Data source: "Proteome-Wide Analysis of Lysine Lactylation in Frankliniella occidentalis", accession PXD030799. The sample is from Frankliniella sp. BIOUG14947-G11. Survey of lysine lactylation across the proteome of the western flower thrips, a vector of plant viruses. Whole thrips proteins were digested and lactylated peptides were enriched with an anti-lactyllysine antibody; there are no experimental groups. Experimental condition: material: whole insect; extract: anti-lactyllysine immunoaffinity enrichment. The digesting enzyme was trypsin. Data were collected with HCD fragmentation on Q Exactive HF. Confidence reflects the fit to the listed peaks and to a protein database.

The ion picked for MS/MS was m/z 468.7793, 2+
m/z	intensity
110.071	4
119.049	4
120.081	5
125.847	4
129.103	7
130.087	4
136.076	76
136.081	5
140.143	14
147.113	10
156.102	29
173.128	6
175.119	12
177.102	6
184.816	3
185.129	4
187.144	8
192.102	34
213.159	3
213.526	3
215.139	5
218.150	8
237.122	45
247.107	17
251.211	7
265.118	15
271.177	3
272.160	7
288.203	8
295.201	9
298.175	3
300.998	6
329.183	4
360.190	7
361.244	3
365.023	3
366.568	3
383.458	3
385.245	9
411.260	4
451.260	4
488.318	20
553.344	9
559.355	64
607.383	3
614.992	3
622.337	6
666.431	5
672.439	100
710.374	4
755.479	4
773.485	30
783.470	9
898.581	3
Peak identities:
m/z 136.076: imm Y
m/z 175.119: y(1)
m/z 185.129: internal LA
m/z 187.144: internal TL-CO
m/z 215.139: internal TL
m/z 237.122: a(2)
m/z 247.107: b(2)-H2O
m/z 265.118: b(2)
m/z 271.177: y(2)-NH3
m/z 272.160: internal AK[Lactyl]
m/z 288.203: y(2)
m/z 360.190: b(3)-H2O
m/z 385.245: internal LAK[Lactyl]
m/z 488.318: y(3)
m/z 559.355: y(4)
m/z 672.439: y(5)
m/z 755.479: y(6)-H2O
m/z 773.485: y(6)
What it could be:
- YTLAK[Lactyl]IR (confidence 90%)
Modified residues: lactylation on K5
Monoisotopic mass: 935.5440 Da
Precursor mass error: +0.0 ppm
Explained intensity: 64%
Protein match: Small ribosomal subunit protein uS4 (LOC113209073, A0A6J1SLM3)
Residues: 49-55
Measured neutral mass: 935.544 Da
Residues the ladder does not order: none